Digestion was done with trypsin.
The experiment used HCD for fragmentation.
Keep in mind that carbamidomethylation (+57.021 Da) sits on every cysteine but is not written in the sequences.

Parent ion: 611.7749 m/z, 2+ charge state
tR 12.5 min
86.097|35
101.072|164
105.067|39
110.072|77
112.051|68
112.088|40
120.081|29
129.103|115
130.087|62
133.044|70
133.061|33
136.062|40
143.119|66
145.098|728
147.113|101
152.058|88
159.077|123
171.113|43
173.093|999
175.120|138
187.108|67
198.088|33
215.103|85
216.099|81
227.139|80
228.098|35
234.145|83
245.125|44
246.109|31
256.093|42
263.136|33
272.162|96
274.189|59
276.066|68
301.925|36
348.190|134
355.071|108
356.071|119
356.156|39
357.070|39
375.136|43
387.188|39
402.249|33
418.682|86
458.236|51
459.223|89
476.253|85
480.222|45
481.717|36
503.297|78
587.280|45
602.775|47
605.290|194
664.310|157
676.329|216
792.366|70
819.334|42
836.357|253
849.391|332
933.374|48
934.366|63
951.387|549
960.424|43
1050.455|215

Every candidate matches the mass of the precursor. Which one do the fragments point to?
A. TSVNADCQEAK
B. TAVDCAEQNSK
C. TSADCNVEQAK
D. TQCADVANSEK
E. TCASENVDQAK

Chosen: B (TAVDCAEQNSK). In terms of matched b and y ions, the counts are 1 for A, 13 for B, 1 for C, 1 for D and 1 for E.

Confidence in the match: very high, 99%
Peak identities:
mz,ion
101.072,imm(Q)
129.103,y1-H2O+
130.087,y1-NH3+
133.044,imm(C(cam))
143.119,internal AV-CO
145.098,a2+
147.113,y1+
171.113,internal AV
173.093,b2+
187.108,internal VD-CO
215.103,internal VD
234.145,y2+
272.162,b3+
276.066,internal DC
348.190,y3+
375.136,internal VDC
387.188,b4+
418.682,y7++
458.236,y4-H2O+
459.223,y4-NH3+
476.253,y4+
587.280,y5-H2O+
602.775,precursor-H2O++
605.290,y5+
676.329,y6+
819.334,y7-NH3+
836.357,y7+
933.374,y8-H2O+
934.366,y8-NH3+
951.387,y8+
1050.455,y9+